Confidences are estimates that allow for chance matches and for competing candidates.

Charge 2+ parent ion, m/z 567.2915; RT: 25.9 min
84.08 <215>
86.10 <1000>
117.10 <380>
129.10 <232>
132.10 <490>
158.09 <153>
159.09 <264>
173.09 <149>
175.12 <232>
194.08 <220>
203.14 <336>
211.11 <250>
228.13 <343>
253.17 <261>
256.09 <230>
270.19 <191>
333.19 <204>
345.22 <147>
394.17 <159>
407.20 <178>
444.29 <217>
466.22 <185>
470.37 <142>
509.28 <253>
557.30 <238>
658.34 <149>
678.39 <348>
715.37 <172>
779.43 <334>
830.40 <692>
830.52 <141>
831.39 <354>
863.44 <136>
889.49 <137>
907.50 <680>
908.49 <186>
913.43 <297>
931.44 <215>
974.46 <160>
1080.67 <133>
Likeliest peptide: IRTGETGDTAL
Estimated probability: 99%
Modifications: none
Chemical formula: C46H80N14O19
Calculated mass: 1132.5724 Da
Mass error: -3.5 ppm
Cleavages seen: 7 of 10
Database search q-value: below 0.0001
Species: Nitrospira moscoviensis
Measured neutral mass: 1132.568 Da
Peaks accounted for: {"imm(L/I)": 86.10, "y1": 132.10, "internal TA": 173.09, "y2": 203.14, "b2-NH3": 253.17, "b2": 270.19, "b8-NH3++": 407.20, "b9++": 466.22, "b5": 557.30, "b6": 658.34, "b7": 715.37, "b8": 830.40, "b9-H2O": 913.43, "b9": 931.44}

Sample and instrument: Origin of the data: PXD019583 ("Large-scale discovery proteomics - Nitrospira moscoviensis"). Origin (species): Nitrospira moscoviensis. Peptides were produced with trypsin as the protease. MS/MS acquired on Q Exactive.